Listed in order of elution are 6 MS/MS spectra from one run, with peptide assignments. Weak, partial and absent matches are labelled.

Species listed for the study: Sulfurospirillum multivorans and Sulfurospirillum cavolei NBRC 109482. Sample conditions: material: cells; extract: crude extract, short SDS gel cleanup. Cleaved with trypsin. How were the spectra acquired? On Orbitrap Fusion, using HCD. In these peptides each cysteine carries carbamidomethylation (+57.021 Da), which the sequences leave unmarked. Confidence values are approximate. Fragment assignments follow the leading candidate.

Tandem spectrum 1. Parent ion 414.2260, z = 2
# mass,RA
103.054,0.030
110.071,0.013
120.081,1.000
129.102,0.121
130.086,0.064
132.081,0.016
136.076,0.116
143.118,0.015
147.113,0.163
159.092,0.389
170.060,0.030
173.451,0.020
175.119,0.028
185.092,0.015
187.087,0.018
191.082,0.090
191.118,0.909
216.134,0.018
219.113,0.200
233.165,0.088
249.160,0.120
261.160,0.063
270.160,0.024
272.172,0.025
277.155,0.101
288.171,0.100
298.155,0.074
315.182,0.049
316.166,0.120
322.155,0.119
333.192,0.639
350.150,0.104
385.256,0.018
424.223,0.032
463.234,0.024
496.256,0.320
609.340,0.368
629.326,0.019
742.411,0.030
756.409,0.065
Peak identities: 147.11 y1, 756.41 y6, 316.17 b3, 129.10 y1-18, 130.09 y1-17, 298.16 b3-18, 288.17 a3, 110.07 Imm-H
Interpretation: AMLVEHK 0.30
Precursor neutral mass: 826.437 Da

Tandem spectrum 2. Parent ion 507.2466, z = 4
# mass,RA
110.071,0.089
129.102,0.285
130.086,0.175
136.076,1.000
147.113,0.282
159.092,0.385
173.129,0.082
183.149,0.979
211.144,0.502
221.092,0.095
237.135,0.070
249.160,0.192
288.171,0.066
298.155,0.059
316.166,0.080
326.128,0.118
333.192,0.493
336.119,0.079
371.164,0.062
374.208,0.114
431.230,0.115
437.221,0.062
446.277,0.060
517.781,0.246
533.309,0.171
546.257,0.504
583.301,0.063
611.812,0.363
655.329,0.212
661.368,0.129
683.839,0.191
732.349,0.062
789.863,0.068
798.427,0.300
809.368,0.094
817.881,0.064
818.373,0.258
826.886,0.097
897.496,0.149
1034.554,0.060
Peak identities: no ion series assigned
Interpretation: no peptide assigned
Precursor neutral mass: 2024.957 Da

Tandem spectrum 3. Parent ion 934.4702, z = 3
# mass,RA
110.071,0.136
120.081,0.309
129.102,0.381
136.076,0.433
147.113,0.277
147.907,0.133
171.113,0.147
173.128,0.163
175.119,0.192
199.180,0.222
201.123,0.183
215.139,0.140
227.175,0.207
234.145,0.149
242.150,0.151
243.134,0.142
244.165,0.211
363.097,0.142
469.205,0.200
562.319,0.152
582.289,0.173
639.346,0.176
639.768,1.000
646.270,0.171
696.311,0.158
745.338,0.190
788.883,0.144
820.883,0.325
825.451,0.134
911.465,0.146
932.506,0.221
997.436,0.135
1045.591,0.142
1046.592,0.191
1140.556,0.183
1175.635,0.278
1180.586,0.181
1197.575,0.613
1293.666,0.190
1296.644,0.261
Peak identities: 175.12 y1, 911.47 y7, 227.18 b2, 932.51 b9-18, 199.18 a2, 110.07 Imm-H, 120.08 Imm-F, 136.08 Imm-Y
Interpretation: LLGSQHKGEHFGANLSDVYTPEFVR 0.50
Precursor neutral mass: 2800.389 Da

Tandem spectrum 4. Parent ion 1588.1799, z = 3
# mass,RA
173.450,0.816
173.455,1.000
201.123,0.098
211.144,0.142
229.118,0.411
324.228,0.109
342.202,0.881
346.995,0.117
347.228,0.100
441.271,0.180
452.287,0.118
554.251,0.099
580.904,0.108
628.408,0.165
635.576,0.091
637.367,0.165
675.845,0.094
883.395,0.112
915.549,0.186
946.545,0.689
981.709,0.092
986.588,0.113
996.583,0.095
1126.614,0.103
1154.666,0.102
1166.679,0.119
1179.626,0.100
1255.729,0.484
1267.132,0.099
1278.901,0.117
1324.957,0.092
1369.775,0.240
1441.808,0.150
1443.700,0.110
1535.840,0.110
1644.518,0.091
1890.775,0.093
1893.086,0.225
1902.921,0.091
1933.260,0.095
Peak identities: no ion series assigned
Interpretation: unidentified
Precursor neutral mass: 4761.518 Da

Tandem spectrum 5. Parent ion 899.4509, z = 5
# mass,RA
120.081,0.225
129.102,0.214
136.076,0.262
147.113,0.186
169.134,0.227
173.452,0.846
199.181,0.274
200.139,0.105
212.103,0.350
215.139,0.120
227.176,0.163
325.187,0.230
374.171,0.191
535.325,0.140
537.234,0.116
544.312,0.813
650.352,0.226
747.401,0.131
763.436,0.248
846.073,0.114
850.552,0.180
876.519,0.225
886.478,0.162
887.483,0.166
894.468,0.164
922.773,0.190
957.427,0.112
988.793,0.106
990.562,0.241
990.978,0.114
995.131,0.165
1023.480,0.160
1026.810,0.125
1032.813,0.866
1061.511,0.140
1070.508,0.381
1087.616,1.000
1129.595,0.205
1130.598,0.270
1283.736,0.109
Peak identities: no ion series assigned
Interpretation: none found
Precursor neutral mass: 4492.218 Da

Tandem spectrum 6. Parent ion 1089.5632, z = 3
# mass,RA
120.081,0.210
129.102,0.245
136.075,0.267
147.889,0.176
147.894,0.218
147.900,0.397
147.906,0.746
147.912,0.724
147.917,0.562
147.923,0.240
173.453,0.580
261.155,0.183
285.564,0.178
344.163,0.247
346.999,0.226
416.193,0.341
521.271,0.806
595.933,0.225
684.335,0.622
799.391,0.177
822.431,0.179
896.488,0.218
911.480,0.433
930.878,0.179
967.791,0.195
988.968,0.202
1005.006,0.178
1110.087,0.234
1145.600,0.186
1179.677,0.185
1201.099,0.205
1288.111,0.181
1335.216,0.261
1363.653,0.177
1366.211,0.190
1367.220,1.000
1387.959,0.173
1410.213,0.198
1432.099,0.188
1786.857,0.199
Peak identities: no ion series assigned
Interpretation: not identified
Precursor neutral mass: 3265.668 Da